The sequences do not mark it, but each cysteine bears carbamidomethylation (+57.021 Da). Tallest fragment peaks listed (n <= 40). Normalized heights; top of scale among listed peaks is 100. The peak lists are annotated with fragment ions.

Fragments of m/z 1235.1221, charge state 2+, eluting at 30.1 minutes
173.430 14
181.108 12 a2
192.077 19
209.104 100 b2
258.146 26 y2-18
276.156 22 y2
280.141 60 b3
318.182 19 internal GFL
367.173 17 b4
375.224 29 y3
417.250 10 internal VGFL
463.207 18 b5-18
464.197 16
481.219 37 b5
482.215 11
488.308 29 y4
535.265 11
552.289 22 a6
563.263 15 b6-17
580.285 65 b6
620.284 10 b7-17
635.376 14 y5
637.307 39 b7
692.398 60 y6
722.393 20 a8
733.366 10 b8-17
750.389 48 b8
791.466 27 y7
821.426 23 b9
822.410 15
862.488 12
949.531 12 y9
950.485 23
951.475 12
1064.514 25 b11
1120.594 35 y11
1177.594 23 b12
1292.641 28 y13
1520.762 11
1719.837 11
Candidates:
1. AHASNVGIAENIGN[Deamidated]GNSAVGFLVEK 98%
Molecular formula: C106H169N31O37
Matched intensity: 85%
Bonds covered: 18 of 24
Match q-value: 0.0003
Organism: Fusobacterium nucleatum
Precursor neutral mass: 2468.230 Da

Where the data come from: Species: Fusobacterium nucleatum subsp. nucleatum ATCC 23726. The sample was digested using trypsin. Fragment spectra were generated by HCD and measured on Orbitrap Fusion.